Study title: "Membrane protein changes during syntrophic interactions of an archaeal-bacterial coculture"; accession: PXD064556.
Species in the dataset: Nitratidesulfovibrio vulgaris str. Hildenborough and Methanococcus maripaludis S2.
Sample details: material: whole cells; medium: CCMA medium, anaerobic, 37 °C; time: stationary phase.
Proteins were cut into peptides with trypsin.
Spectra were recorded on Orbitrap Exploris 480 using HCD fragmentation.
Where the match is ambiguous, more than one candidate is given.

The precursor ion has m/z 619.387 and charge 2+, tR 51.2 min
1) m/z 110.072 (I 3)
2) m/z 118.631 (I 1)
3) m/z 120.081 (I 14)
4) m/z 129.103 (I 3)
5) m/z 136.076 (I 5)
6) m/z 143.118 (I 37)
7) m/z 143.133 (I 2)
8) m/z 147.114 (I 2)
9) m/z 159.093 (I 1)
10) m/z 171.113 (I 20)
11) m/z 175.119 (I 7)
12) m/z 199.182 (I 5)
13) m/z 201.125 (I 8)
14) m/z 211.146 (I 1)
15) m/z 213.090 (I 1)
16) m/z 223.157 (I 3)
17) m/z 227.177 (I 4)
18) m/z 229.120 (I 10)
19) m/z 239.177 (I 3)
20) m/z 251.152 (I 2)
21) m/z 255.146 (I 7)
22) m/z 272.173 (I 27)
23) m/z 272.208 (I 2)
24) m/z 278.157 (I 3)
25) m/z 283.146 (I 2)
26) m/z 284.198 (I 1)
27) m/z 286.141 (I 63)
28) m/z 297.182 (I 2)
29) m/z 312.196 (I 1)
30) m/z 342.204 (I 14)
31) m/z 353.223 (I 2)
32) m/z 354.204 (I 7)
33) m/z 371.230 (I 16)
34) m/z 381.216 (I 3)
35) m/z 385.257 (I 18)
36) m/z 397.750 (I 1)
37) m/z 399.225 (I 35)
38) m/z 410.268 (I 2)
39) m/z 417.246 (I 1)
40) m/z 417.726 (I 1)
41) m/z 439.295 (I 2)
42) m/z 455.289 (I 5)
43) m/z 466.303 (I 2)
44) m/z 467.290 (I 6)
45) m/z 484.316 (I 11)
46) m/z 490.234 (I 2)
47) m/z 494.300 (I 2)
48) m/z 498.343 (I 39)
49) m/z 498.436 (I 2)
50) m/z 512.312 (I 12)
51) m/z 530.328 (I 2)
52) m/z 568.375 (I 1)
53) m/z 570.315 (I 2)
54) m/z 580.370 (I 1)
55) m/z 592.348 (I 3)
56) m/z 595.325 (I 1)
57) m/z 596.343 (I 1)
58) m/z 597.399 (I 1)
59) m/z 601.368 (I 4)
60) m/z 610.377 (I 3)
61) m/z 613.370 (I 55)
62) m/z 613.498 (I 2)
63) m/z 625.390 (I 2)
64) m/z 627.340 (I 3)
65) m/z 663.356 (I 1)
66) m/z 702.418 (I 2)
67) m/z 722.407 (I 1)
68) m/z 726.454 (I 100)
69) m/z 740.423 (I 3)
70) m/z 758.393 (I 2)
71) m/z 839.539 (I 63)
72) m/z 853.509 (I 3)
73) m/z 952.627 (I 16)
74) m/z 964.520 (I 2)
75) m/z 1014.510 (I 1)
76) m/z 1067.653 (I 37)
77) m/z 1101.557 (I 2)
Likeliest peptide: GIDLLLDILPR (prob. 0.99)
Molecular formula: C57H100N14O16 | Share of listed intensity explained: 85% | Bonds covered: 9 of 10 | Measured neutral mass: 1236.759 Da
Fragment annotation:
| m/z | ion |
|---|---|
| 143.12 | a2 |
| 171.11 | b2 |
| 175.12 | y1 |
| 199.18 | internal-LL-CO |
| 201.13 | internal-ID-CO |
| 211.15 | internal-LP |
| 227.18 | internal-LL |
| 229.12 | internal-ID |
| 255.15 | y2-NH3 |
| 272.17 | y2 |
| 286.14 | b3 |
| 342.20 | internal-IDL |
| 371.23 | a4 |
| 381.22 | b4-H2O |
| 385.26 | y3 |
| 399.23 | b4 |
| 455.29 | internal-IDLL |
| 484.32 | a5 |
| 494.30 | b5-H2O |
| 498.34 | y4 |
| 512.31 | b5 |
| 596.34 | y5-NH3 |
| 597.40 | a6 |
| 610.38 | parent-H2O(2+) |
| 613.37 | y5 |
| 625.39 | b6 |
| 722.41 | b7-H2O |
| 726.45 | y6 |
| 740.42 | b7 |
| 839.54 | y7 |
| 853.51 | b8 |
| 952.63 | y8 |
| 1067.65 | y9 |
Likely co-fragmented peptide: VPIPTVSVVDFTAILER [z=3] - y3 417.25, y4 530.33, y5 601.37, y6 702.42, y8 964.52